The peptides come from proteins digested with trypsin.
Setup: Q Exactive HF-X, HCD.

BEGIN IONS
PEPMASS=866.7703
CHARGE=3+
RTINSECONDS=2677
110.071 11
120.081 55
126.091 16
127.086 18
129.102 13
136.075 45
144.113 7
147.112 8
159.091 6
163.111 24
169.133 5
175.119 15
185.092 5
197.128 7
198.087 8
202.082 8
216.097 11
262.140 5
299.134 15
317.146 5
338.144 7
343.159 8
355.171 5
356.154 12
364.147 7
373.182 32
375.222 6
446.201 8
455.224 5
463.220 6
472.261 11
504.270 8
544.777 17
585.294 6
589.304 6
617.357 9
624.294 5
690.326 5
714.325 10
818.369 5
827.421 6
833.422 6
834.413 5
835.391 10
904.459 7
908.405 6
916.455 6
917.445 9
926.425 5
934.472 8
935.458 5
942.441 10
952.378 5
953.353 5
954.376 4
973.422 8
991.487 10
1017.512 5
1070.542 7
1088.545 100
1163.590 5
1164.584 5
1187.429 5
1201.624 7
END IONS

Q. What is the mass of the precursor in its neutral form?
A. 2597.289 Da, i.e. (m/z − 1.00728) × 3.

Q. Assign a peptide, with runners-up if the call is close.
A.
1) NSK[Carbamyl]VSEFVFTNTLPSASELELDK (0.90)

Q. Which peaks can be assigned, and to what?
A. 120.081 (immonium F), 129.102 (y1-H2O), 147.112 (y1), 185.092 (internal PS), 198.087 (internal TN-H2O), 202.082 (b2), 216.097 (internal TN), 262.140 (y2), 299.134 (internal TNT-H2O), 317.146 (internal TNT), 343.159 (internal PSAS), 355.171 (b3-H2O), 356.154 (b3-NH3), 364.147 (internal SEF), 373.182 (b3), 375.222 (y3), 455.224 (b4-NH3), 463.220 (internal VSEF), 504.270 (y4), 544.777 (y10(2+)), 690.326 (b12-H2O(2+)), 818.369 (b7-NH3), 833.422 (y7), 835.391 (b7), 904.459 (y8), 916.455 (b8-H2O), 917.445 (b8-NH3), 934.472 (b8), 991.487 (y9), 1070.542 (y10-H2O), 1088.545 (y10), 1201.624 (y11)

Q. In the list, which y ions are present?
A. y1, y2, y3, y4, y7, y8, y9, y10 and y11.